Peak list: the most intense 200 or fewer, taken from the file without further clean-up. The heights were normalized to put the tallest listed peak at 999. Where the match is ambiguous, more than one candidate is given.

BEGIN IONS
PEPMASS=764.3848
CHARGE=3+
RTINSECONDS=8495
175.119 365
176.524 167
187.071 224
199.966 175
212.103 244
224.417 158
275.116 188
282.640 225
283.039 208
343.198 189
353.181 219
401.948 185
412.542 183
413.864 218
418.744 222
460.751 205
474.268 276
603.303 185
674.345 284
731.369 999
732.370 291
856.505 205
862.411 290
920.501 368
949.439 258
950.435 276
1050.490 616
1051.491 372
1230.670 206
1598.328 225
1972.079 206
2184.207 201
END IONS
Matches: {"EGLALINGTQMITSMGAEAVER": "probable, 90%"}
Elemental formula: C95H163N27O34S2 | Monoisotopic mass: 2290.1297 Da | Matched intensity: 54% | Bond coverage: 9 of 21 | From protein: Histidine ammonia-lyase (HAL, A0A671U271) | Location: 331-352 | Protein's organism: Sparus aurata | Order not shown by the fragments: E1-G2, L3-I12, A19-E21
Peak assignments: 175.119 y1, 187.071 b2, 353.181 b4-18, 474.268 y4, 603.303 y5, 674.345 y6, 731.369 y7, 732.370 y7 M+1, 862.411 y8, 949.439 y9, 950.435 y9 M+1, 1050.490 y10, 1051.491 y10 M+1

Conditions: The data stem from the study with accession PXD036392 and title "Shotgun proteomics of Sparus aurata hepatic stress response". Sample species: Sparus aurata. Digestion of the proteins employed trypsin. MS instrument: Q Exactive.